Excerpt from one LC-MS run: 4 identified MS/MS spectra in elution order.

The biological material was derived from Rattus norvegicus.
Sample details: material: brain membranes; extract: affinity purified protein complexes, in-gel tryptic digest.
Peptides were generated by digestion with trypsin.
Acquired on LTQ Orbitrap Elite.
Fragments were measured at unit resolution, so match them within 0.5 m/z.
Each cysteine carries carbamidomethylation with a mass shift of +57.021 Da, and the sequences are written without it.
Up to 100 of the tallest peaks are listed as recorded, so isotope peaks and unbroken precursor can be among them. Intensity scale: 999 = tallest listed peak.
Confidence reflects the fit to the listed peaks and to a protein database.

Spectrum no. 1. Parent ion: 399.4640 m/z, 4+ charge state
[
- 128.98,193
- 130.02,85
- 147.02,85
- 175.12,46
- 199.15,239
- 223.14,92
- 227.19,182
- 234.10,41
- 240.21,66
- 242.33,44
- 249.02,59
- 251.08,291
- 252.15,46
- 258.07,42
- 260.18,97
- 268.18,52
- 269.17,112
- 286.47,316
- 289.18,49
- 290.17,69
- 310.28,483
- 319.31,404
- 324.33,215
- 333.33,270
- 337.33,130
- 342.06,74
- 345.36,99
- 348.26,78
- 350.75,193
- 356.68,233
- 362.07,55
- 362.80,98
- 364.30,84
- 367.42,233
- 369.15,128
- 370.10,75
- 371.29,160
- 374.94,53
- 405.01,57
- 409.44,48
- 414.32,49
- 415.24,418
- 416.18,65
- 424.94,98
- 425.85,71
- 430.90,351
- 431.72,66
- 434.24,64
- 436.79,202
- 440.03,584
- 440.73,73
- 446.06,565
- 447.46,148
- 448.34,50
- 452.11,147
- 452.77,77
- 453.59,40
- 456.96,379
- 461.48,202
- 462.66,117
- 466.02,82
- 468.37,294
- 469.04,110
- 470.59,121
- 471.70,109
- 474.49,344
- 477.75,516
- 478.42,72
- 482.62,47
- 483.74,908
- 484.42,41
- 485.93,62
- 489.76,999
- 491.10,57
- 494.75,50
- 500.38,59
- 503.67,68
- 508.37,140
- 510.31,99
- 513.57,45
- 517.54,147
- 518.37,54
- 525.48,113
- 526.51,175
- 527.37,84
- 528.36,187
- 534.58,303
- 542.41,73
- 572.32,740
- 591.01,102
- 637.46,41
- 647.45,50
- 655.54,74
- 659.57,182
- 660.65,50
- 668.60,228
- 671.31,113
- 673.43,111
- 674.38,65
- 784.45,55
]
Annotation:
| m/z | ion |
|---|---|
| 147.02 | y1 |
| 260.18 | y2 |
| 269.17 | b2-NH3 |
| 333.33 | b5(2+) |
| 337.33 | y5(2+) |
| 415.24 | b3 |
| 416.18 | b3 isotope |
| 446.06 | b10(3+) |
| 466.02 | y7(2+) |
| 483.74 | b11(3+) |
| 510.31 | b4-H2O |
| 528.36 | b4 |
| 534.58 | y8(2+) |
| 591.01 | y9(2+) or b9-H2O(2+) |
| 668.60 | b10(2+) |
| 673.43 | y5 |
| 674.38 | y5 isotope |
Best match: ERELHEKFEHLK (99%)
Modifications: none; Matched intensity: 23%; Neutral mass: 1593.827 Da

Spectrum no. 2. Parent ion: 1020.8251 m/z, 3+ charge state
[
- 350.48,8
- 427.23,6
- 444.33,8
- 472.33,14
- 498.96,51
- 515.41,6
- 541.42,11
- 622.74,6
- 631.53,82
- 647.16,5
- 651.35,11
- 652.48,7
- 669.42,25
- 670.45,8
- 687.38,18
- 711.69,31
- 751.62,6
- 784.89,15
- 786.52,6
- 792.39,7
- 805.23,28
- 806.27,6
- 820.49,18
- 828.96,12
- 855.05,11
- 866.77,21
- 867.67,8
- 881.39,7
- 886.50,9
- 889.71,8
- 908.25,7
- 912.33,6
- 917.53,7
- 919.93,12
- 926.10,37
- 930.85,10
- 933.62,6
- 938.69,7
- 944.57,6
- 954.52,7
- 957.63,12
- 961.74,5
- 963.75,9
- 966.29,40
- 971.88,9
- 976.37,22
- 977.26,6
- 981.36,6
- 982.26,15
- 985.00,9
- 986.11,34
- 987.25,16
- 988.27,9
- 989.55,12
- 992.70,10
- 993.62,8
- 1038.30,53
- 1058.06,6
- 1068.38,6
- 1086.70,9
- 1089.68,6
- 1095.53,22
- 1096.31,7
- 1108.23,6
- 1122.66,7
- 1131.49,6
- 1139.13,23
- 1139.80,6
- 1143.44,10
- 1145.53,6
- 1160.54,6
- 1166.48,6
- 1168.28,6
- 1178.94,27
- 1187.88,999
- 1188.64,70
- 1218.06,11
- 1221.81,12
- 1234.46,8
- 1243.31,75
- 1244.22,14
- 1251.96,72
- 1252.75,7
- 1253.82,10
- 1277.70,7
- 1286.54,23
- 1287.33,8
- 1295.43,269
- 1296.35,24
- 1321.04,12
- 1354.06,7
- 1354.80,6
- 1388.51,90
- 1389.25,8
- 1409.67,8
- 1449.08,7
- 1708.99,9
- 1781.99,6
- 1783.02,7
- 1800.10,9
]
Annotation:
| m/z | ion |
|---|---|
| 498.96 | y9(2+) |
| 631.53 | y12(2+) |
| 669.42 | b6-H2O |
| 670.45 | b6-H2O isotope |
| 711.69 | y13(2+) |
| 866.77 | y15(2+) |
| 926.10 | y24(3+) |
| 1038.30 | y18(2+) |
| 1095.53 | y19(2+) |
| 1139.13 | y20(2+) |
| 1187.88 | y21(2+) |
| 1251.96 | y22(2+) |
| 1295.43 | y23(2+) |
| 1388.51 | y24(2+) |
Best match: ATLWSQPSDSQQYFCPPAPLSPSSRPR (90%)
Modifications: only the fixed ones; Matched intensity: 64%; Neutral mass: 3059.453 Da

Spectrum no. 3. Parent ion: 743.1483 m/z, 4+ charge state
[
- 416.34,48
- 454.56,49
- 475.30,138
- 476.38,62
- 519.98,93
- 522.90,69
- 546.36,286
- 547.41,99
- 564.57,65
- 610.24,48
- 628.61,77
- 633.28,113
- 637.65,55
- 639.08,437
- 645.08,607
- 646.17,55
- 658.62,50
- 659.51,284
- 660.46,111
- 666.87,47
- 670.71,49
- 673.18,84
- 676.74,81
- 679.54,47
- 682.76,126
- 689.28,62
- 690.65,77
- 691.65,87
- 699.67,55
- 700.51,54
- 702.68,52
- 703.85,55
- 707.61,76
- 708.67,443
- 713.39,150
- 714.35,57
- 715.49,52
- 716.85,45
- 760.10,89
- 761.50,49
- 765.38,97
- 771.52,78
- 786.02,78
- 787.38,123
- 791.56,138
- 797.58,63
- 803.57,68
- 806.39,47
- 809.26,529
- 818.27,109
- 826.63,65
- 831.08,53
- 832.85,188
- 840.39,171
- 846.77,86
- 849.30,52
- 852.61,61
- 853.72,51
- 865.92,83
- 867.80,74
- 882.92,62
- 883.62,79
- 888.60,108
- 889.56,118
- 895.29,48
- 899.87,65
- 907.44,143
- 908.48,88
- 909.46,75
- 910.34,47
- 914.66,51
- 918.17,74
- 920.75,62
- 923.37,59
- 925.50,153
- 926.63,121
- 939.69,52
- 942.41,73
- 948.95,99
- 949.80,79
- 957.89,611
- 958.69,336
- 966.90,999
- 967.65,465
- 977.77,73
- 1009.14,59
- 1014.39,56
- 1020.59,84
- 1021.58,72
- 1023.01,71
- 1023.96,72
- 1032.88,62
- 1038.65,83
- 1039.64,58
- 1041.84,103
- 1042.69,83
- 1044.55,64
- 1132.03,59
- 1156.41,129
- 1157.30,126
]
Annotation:
| m/z | ion |
|---|---|
| 416.34 | b4 |
| 475.30 | y4 |
| 546.36 | y5 |
| 547.41 | y5 isotope |
| 645.08 | y18(3+) |
| 659.51 | y6 |
| 660.46 | y6 isotope |
| 682.76 | y19(3+) |
| 787.38 | y7 |
| 818.27 | y15(2+) |
| 888.60 | y8 |
| 907.44 | b8-H2O |
| 925.50 | b8 |
| 966.90 | y18(2+) |
| 1020.59 | b9-H2O |
| 1038.65 | b9 |
| 1039.64 | b9 isotope |
| 1041.84 | b19(2+) |
| 1156.41 | b21(2+) |
Best match: TSVQFQSFLPTVVHPGDLQTQLAVQTK (99%)
Modifications: none; Matched intensity: 31%; Neutral mass: 2968.564 Da

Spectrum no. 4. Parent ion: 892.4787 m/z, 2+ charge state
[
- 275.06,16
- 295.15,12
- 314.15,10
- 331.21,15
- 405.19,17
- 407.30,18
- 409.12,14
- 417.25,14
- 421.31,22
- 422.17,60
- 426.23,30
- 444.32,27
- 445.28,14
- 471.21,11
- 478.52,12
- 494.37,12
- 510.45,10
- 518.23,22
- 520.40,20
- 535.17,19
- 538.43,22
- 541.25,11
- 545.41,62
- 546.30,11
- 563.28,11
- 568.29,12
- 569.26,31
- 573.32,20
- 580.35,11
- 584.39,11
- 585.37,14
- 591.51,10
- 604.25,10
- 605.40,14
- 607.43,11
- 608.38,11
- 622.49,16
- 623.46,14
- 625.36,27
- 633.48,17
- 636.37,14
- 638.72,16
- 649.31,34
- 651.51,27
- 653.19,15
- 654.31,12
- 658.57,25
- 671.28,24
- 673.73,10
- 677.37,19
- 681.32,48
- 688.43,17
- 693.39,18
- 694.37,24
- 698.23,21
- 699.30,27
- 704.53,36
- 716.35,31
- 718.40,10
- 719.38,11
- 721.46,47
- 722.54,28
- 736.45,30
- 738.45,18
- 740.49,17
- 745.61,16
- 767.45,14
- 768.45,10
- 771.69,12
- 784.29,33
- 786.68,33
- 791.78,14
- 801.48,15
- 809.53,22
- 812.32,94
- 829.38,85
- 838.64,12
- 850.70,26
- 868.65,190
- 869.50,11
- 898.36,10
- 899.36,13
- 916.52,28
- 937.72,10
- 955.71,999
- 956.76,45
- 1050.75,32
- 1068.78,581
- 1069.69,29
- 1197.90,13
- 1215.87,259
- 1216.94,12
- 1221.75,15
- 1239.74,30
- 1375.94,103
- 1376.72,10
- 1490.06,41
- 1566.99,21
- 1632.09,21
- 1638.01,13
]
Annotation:
| m/z | ion |
|---|---|
| 444.32 | y4 |
| 545.41 | y5 |
| 546.30 | y5 isotope |
| 569.26 | b4 |
| 658.57 | y6 |
| 698.23 | b5-H2O |
| 699.30 | b5-NH3 |
| 716.35 | b5 |
| 812.32 | b6-NH3 |
| 829.38 | b6 |
| 850.70 | y8-H2O |
| 868.65 | y8 |
| 869.50 | y8 isotope |
| 916.52 | b7 |
| 955.71 | y9 |
| 956.76 | y9 isotope |
| 1050.75 | y10-H2O |
| 1068.78 | y10 |
| 1069.69 | y10 isotope |
| 1215.87 | y11 |
| 1216.94 | y11 isotope |
| 1239.74 | b10 |
| 1375.94 | y12 |
| 1490.06 | y13 |
| 1566.99 | b13 |
Best match: YMNCFLSPLLTLLAK (99%)
Modifications: only the fixed ones; Matched intensity: 68%; Neutral mass: 1782.943 Da